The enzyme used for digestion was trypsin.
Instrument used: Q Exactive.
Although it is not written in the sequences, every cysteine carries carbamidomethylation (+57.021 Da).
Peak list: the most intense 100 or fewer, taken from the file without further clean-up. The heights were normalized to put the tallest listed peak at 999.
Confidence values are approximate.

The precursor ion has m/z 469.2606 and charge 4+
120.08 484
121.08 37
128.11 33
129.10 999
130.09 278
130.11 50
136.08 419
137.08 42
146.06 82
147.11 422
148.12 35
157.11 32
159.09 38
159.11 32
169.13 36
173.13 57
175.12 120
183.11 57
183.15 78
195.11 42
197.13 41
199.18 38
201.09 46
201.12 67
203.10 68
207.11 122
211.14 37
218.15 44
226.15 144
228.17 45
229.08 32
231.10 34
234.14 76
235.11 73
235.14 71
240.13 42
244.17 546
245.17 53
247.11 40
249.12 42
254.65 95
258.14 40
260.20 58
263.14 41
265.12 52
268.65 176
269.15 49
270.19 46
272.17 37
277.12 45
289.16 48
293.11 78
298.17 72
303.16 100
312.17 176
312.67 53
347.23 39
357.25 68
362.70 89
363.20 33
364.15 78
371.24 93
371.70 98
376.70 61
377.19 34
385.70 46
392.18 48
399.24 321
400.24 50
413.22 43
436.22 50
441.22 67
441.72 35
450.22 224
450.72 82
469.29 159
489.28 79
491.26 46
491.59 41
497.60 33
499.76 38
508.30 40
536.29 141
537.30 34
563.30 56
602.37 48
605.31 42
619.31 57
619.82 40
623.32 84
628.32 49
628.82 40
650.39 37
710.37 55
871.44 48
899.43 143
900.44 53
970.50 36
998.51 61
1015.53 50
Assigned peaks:
y1 +K: 147.11
y2 +P: 244.17
y3 +L: 357.25
b2 +RI: 270.19
b3 +E: 399.24
b4 +H: 536.29
b4²⁺: 268.65
b5 +S: 623.32
b5²⁺: 312.17
b6²⁺ +F: 385.70
b7 +E: 899.43
b7²⁺: 450.22
b8 +V: 998.51
b8²⁺: 499.76
b10²⁺ +KE: 628.32
y1-H2O: 129.10
y1-NH3: 130.09
y2-H2O: 226.15
b5-H2O²⁺: 303.16
b6-H2O²⁺: 376.70
b7-H2O²⁺: 441.22
b10-H2O²⁺: 619.31
a3: 371.24
a4: 508.30
a7: 871.44
int. LP-CO: 183.15
int. SF-CO: 207.11
int. LP: 211.14
int. VK: 228.17
int. SF: 235.11
int. YV-CO: 235.14
int. KE-H2O: 240.13
int. FE-CO: 249.12
int. KE: 258.14
int. YV: 263.14
int. EY-CO: 265.12
int. FE: 277.12
int. EY: 293.11
int. SFE: 364.15
int. EYV: 392.18
imm(F): 120.08
imm(Y): 136.08
imm(F) M+1: 121.08
y1-H2O M+1: 130.11
imm(Y) M+1: 137.08
y1 M+1: 148.12
y2 M+1: 245.17
b4²⁺ M+1: 269.15
b5²⁺ M+1: 312.67
b6-H2O²⁺ M+1: 377.19
b3 M+1: 400.24
b7-H2O²⁺ M+1: 441.72
b7²⁺ M+1: 450.72
b4 M+1: 537.30
b10²⁺ M+1: 628.82
b7 M+1: 900.44
Likeliest peptide: RIEHSFEVKEYVLPK, very strong
Mods: none
Molecular formula: C87H136N22O24
Theoretical neutral mass: 1873.0098 Da
Error: +1.9 ppm
Backbone bonds with an ion: 11 of 14